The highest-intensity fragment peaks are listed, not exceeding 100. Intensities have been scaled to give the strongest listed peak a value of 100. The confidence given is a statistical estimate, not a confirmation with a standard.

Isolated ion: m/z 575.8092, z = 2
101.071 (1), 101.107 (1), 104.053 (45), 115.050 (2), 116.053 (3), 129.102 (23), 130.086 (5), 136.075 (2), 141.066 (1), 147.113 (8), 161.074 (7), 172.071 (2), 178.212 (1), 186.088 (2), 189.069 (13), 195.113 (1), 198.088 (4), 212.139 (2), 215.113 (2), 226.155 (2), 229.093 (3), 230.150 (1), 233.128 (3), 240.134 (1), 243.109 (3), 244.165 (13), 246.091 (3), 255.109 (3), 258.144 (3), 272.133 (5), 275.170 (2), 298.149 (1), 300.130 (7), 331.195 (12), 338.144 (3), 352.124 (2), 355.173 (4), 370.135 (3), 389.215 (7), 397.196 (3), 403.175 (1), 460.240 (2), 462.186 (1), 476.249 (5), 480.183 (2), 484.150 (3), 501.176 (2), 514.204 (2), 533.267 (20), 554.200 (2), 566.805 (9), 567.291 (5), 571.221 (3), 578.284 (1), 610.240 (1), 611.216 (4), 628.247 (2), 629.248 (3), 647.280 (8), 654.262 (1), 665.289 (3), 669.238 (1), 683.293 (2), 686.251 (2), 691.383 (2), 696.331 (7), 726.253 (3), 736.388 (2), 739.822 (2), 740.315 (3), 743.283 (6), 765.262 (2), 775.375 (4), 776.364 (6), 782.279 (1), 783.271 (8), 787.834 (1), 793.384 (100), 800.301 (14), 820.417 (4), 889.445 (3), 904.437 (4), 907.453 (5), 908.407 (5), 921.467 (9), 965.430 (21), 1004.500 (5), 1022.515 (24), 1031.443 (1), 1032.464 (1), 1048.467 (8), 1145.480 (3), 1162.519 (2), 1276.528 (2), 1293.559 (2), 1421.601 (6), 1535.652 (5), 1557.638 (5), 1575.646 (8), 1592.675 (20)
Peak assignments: [(147.113, "y(1)"), (244.165, "y(2)"), (331.195, "y(3)"), (460.240, "y(4)"), (736.388, "y(6)"), (921.467, "y(8)"), (1022.515, "y(9)"), (230.150, "b(2)"), (691.383, "b(6)"), (820.417, "b(7)"), (907.453, "b(8)"), (1004.500, "b(9)"), (129.102, "y(1)-H2O"), (130.086, "y(1)-NH3"), (226.155, "y(2)-H2O"), (904.437, "y(8)-NH3"), (212.139, "b(2)-H2O"), (889.445, "b(8)-H2O"), (101.107, "a(1)"), (566.805, "parent-H2O 2+"), (567.291, "parent-NH3 2+"), (101.071, "imm. Q"), (136.075, "imm. Y")]
Sequences that fit:
1. KTQGYLESPK, probability 0.99
Mods: none
Calculated monoisotopic mass: 1149.6030 Da
Error: +0.7 ppm
Matched intensity: 24%
Neutral mass: 1149.604 Da
Order not fixed by the main ion series: Q3-G4, Y5-L6

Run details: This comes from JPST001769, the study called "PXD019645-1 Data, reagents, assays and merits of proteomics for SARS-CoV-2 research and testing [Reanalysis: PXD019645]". Cell line proteomes, likely fractionated for deep coverage and in part stable isotope labelled; LC-MS/MS on Orbitrap Fusion Lumos; reprocessed with MaxQuant. Cleaved with trypsin. Acquired on Orbitrap Fusion Lumos.